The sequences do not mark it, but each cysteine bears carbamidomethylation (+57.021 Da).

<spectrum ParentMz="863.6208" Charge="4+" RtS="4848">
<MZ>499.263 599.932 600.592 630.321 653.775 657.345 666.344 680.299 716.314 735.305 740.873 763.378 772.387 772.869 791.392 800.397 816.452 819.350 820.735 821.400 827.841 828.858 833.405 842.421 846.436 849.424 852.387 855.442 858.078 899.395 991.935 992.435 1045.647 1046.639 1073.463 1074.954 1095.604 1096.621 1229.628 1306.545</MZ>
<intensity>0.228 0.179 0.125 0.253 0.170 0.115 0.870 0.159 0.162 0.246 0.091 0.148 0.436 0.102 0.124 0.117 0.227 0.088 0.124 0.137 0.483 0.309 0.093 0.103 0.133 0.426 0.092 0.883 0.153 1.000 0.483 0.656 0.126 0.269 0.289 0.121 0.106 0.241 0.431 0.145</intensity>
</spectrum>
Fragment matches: 899.395: y15²⁺ | 992.435: y17²⁺ isotope | 827.841: b14²⁺ | 991.935: y17²⁺ | 1073.463: y18²⁺ | 735.305: b12²⁺ | 599.932: y15³⁺ | 653.775: b11²⁺ | 680.299: y5-H2O | 1306.545: b11
Best hit: MNEEMRESEGLYGQPGQYSTNNHTEMQYK
Estimated confidence: tentative
Close rivals: none found
Neutral mass: 3450.454 Da

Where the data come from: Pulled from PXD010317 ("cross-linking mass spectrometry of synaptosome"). The material is from Mus musculus. Sample conditions: run type: fraction series; strain: C57BL/6; material: hippocampus; extract: synaptosome fraction; treatment: DSSO cross-linking; fraction: SCX fraction 18. Proteins were subjected to digestion with trypsin. Tandem mass spectra were obtained on LTQ Orbitrap Elite by means of CID fragmentation.